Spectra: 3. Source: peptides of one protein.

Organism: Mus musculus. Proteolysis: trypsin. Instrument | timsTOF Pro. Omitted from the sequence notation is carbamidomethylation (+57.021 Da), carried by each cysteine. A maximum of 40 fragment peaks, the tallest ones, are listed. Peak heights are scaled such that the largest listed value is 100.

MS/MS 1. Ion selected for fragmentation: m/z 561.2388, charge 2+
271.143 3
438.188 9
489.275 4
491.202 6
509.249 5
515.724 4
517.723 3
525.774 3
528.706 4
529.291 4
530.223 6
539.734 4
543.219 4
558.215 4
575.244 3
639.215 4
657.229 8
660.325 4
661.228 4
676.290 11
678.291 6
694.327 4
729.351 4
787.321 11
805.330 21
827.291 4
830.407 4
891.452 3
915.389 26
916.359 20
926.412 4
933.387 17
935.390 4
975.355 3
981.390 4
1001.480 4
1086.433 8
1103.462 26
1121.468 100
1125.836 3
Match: STQETHCMK, 0.99
Matched peaks: y3 at 438.188 | y8^2 at 517.723 | y4-NH3 at 558.215 | y4 at 575.244 | y5 at 676.290 | y6-H2O at 787.321 | y6 at 805.330 | b7-NH3 at 827.291 | y7-H2O at 915.389 | y7-NH3 at 916.359 | y7 at 933.387 | b8 at 975.355 | precursor at 1121.468

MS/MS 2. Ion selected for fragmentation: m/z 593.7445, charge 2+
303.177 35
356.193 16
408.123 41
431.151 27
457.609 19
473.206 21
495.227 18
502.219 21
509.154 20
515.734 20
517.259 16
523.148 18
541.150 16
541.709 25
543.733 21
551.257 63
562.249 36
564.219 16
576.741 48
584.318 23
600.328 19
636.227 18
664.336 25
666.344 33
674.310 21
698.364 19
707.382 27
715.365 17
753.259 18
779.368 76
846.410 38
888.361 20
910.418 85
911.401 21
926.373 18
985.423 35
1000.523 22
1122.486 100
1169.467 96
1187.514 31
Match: M(+15.99)EMDLTM(+15.99)QR, 0.98
Matched peaks: y2 at 303.177 | b3 at 408.123 | b4 at 523.148 | y4 at 551.257 | b5 at 636.227 | y5 at 664.336 | y6-CH4SO at 715.365 | y6 at 779.368 | y7-CH4SO at 846.410 | y7 at 910.418

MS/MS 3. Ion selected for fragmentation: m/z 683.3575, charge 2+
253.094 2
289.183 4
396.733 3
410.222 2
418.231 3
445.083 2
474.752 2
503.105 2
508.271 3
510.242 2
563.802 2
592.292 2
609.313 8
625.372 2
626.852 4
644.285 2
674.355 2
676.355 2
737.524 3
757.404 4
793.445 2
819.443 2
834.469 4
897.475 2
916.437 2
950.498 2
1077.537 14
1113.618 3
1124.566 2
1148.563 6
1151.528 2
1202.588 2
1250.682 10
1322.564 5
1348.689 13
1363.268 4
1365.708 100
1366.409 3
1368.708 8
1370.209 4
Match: DHTRVPIEEAAK, 0.99
Matched peaks: b2 at 253.094 | y3 at 289.183 | b7^2 at 410.222 | y4 at 418.231 | b8^2 at 474.752 | b4 at 510.242 | b5-NH3 at 592.292 | b5 at 609.313 | precursor-H2O^2 at 674.355 | y7 at 757.404 | b7 at 819.443 | b9 at 1077.537 | y10 at 1113.618 | b10 at 1148.563 | b11-NH3 at 1202.588 | y11 at 1250.682 | precursor at 1365.708

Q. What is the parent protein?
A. E3 ubiquitin-protein ligase TRIM21 (Trim21, Q62191).

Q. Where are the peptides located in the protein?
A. STQETHCMK (90-98), DHTRVPIEEAAK (126-137), MEMDLTMQR (160-168).

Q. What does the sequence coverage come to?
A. 30 of 470 residues, which is 6%.